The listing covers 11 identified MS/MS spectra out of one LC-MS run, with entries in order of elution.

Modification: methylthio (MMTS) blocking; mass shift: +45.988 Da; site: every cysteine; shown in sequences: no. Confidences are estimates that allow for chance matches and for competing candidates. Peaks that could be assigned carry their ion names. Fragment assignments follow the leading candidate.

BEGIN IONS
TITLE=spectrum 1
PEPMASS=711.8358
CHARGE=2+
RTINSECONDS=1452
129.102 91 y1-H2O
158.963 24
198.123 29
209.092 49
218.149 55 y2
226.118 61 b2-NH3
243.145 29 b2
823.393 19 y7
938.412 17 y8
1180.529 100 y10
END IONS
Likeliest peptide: NKNQDSNQEFAK [very likely, 90%]
Formula: C58H91N19O23; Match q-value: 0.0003; Protein: Dolichyl-diphosphooligosaccharide--protein glycosyltransferase subunit WBP1 (WBP1, P33767); Position in protein: 240-251; Organism: Saccharomyces cerevisiae; Stretches of unproven order: N1-K2, N3-Q4, S6-F10, A11-K12

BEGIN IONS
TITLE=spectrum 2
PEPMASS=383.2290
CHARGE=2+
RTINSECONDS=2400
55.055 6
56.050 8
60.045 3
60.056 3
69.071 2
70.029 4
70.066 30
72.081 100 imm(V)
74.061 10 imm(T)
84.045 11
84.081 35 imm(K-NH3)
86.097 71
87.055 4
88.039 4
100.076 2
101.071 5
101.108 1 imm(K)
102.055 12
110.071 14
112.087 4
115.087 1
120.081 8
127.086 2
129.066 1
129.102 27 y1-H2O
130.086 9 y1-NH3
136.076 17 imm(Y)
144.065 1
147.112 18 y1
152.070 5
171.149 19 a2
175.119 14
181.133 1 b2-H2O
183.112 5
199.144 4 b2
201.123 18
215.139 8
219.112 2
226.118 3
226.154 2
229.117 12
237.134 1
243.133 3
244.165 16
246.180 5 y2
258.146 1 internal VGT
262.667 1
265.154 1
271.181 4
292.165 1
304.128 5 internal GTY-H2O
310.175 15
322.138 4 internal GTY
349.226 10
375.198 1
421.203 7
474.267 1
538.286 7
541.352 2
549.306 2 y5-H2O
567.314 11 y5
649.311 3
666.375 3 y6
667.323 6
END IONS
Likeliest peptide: VVGTYVK [very likely, 90%]
Formula: C36H60N8O10; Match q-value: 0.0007; Protein: tRNA pseudouridine(38/39) synthase (DEG1, P31115); Position in protein: 410-416; Organism: Saccharomyces cerevisiae; Stretches of unproven order: G3-Y5

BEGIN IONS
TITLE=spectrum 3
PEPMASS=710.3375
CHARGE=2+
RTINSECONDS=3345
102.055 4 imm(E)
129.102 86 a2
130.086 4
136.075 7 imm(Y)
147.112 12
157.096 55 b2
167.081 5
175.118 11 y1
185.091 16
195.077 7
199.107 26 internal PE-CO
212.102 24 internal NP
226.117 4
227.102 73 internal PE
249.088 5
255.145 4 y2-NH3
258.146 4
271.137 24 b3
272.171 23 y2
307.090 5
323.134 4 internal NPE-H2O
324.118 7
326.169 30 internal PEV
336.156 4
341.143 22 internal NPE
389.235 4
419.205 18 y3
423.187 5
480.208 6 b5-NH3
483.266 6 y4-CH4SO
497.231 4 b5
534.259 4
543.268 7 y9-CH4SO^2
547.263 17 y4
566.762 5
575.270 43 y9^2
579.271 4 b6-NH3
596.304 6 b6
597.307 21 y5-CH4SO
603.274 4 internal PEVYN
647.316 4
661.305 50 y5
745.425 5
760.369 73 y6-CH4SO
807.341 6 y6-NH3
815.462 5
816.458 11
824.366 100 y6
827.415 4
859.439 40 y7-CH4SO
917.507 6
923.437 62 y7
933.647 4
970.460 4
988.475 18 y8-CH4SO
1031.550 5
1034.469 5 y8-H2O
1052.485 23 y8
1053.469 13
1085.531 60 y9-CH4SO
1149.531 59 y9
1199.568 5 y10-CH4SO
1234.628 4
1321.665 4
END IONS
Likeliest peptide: GVNPEVYNQM[Oxidation]PR [near certain, 99%]
Formula: C60H94N18O20S; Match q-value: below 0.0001; Protein: Uncharacterized membrane protein TOS7 (TOS7, Q08157); Position in protein: 413-424; Organism: Saccharomyces cerevisiae; Stretches of unproven order: G1-V2

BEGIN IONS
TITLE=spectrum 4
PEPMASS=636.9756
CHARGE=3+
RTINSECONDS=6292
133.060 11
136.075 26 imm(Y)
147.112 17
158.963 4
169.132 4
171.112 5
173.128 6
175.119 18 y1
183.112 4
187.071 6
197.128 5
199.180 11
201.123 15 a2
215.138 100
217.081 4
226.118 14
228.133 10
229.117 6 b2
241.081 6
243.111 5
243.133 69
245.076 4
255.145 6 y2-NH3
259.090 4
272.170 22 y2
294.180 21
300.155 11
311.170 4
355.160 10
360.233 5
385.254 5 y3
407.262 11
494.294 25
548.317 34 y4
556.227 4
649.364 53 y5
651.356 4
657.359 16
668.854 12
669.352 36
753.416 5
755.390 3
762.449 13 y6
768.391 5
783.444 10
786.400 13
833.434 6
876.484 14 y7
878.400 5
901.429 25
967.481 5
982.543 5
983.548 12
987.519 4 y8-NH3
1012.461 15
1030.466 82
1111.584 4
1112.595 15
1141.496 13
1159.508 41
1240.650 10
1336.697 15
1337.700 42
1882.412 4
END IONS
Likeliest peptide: IDTDNMSGAQNLTYIPR [near certain, 99%]
Formula: C80H129N23O29S; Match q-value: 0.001; Protein: Transcription initiation factor IIB (SUA7, P29055); Position in protein: 225-241; Organism: Saccharomyces cerevisiae; Stretches of unproven order: I1-D2, T3-Q10

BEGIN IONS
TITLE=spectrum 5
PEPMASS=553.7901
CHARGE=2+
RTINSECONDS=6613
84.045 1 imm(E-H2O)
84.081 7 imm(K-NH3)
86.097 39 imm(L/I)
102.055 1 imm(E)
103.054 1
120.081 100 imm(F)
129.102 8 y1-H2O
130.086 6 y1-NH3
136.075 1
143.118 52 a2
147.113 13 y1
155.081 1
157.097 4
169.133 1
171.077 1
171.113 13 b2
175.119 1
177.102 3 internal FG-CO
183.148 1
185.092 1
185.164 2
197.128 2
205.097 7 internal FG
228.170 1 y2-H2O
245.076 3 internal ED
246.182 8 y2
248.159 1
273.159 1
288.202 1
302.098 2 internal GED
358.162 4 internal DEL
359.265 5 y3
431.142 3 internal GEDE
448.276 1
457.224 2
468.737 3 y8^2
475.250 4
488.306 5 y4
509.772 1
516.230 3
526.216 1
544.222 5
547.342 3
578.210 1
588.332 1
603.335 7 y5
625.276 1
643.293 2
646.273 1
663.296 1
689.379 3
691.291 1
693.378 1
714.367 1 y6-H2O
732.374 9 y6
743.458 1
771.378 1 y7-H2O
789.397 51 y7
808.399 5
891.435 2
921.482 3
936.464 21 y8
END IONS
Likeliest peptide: GLFGEDELVK [near certain, 99%]
Formula: C50H79N11O17; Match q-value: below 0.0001; Protein: ATP-dependent bile acid permease (YBT1, P32386); Position in protein: 926-935; Organism: Saccharomyces cerevisiae; Stretches of unproven order: G1-L2

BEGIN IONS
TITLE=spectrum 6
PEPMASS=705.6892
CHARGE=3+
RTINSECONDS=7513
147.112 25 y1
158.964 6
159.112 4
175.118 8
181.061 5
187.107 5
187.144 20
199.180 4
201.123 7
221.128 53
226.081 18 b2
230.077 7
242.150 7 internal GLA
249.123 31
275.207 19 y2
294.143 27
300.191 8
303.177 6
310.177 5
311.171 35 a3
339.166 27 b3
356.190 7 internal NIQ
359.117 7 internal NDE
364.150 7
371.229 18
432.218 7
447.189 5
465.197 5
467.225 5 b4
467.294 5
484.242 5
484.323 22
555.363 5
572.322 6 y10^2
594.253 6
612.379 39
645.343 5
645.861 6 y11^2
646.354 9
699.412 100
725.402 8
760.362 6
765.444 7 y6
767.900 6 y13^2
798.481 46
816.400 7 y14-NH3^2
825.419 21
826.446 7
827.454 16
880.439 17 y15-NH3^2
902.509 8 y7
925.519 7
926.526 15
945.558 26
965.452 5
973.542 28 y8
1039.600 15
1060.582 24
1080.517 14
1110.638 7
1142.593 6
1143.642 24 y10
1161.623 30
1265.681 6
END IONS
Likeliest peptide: [Gln->pyro-Glu]-QNIQNDEFGLAHEFTIKK [near certain, 99%]
Formula: C95H143N25O30; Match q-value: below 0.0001; Protein: Elongator complex protein 2 (ELP2, P42935); Position in protein: 131-148; Organism: Saccharomyces cerevisiae; Stretches of unproven order: Q1-N2, D6-E7, G9-L10, E13-I16
Probable co-eluting peptide: TFTDFVSGAPIVR [z=2] - 175.12 -> y1, 249.12 -> b2, 465.20 -> b4, 484.32 -> y4, 555.36 -> y5, 612.38 -> y6, 699.41 -> y7, 798.48 -> y8, 1161.62 -> y11

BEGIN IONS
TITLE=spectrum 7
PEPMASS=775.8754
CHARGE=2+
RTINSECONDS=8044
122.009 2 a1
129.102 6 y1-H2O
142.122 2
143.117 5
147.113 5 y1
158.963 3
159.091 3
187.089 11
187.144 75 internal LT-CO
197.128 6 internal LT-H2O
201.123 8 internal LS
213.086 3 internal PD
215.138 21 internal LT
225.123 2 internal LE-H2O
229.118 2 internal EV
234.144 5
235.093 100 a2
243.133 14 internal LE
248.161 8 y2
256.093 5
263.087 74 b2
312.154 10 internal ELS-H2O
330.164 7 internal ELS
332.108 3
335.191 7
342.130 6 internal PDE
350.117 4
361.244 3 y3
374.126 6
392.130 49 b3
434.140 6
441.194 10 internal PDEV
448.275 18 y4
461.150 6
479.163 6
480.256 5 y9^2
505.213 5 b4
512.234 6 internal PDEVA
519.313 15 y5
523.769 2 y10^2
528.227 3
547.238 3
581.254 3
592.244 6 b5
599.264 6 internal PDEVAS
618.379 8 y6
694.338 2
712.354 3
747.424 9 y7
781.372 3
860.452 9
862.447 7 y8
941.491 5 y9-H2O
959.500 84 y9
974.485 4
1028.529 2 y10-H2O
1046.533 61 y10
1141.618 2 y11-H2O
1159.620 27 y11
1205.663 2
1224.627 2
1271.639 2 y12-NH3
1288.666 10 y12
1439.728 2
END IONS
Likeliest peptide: CLELSPDEVASLTK [near certain, 99%]
Formula: C65H111N15O24S2; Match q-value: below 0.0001; Protein: Alpha-1,2-mannosyltransferase MNN2 (MNN2, P38069); Position in protein: 136-149; Organism: Saccharomyces cerevisiae; Stretches of unproven order: C1-L2

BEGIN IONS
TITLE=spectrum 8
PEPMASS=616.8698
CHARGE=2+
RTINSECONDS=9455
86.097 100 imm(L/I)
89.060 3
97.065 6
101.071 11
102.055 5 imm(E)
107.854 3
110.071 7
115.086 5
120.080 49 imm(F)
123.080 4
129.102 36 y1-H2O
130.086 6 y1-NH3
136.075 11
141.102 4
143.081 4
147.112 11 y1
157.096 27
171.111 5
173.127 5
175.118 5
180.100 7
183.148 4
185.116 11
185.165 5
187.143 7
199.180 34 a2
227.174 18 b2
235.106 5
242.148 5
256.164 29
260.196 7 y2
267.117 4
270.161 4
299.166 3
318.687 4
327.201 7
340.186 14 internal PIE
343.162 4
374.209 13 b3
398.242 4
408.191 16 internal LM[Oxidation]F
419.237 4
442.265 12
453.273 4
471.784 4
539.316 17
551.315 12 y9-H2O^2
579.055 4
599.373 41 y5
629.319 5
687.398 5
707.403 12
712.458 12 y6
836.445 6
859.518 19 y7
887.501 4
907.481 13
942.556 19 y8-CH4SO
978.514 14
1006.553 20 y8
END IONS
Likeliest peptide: LLM[Oxidation]FLPIELK [near certain, 99%]
Formula: C60H101N11O14S; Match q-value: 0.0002; Protein: Protein CSF1 (CSF1, Q12150); Position in protein: 220-229; Organism: Saccharomyces cerevisiae; Stretches of unproven order: P6-E8

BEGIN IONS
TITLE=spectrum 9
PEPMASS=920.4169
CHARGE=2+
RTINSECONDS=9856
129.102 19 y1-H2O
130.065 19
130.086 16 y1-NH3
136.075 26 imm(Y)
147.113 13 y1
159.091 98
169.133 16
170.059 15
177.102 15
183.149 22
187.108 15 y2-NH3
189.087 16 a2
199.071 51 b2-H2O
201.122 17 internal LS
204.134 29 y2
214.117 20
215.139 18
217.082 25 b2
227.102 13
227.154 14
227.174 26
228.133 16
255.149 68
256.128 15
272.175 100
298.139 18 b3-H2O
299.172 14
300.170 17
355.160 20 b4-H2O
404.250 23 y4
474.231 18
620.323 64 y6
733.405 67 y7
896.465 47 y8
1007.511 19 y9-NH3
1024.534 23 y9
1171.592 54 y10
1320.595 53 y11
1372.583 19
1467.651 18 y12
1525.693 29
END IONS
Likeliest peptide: ESVGFCFQYLSESLGK [near certain, 99%]
Formula: C82H122N18O26S2; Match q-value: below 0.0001; Protein: eIF-2-alpha kinase activator GCN1 (GCN1, P33892); Position in protein: 1386-1401; Organism: Saccharomyces cerevisiae; Stretches of unproven order: E1-S2, V3-G4, S11-E12, S13-L14

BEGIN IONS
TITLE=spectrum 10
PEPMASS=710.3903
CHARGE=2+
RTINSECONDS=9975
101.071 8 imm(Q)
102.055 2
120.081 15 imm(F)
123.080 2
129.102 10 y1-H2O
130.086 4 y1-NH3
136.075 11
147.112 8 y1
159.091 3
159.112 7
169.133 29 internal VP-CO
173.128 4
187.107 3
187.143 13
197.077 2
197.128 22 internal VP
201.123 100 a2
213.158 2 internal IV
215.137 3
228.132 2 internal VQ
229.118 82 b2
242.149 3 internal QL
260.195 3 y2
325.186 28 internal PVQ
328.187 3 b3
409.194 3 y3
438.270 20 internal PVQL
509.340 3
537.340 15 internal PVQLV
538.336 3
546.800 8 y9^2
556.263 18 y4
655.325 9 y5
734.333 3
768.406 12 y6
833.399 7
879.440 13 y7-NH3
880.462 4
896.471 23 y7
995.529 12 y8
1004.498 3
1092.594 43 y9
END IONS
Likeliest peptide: DIVPVQLVFCLK [near certain, 99%]
Formula: C66H110N14O16S2; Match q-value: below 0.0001; Protein: Chitin synthase 2 (CHS2, P14180); Position in protein: 400-411; Organism: Saccharomyces cerevisiae; Stretches of unproven order: D1-I2

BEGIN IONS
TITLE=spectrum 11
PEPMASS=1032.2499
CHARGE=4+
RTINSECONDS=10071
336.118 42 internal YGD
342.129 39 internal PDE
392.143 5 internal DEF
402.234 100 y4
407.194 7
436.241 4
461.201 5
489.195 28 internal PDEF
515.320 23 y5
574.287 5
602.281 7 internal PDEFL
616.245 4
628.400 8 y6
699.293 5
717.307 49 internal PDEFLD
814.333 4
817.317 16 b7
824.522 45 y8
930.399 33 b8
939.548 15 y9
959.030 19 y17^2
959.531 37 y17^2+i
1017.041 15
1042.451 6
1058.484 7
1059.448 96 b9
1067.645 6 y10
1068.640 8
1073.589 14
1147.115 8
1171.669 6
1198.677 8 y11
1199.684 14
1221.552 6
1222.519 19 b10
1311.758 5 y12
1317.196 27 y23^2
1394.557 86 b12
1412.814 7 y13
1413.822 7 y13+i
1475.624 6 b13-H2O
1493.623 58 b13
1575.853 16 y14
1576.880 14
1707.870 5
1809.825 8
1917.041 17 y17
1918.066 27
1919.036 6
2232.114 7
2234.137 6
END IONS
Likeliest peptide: KADEEEDLEYGDVPDEFLDPLMYTIMKDPVILPASK [very likely, 90%]
Formula: C185H285N39O63S2; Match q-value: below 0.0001; Protein: E4 ubiquitin-protein ligase UFD2 (UFD2, P54860); Position in protein: 869-904; Organism: Saccharomyces cerevisiae; Stretches of unproven order: K1-D7, G11-D12, P14-D19, P20-M22, P29-V30, P33-K36

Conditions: Origin (species): Saccharomyces cerevisiae. Recorded for this sample: material: whole cell lysate, affinity pulldown eluate; medium: YPD; time: mid-exponential phase. The protease used was trypsin. MS used: Q Exactive.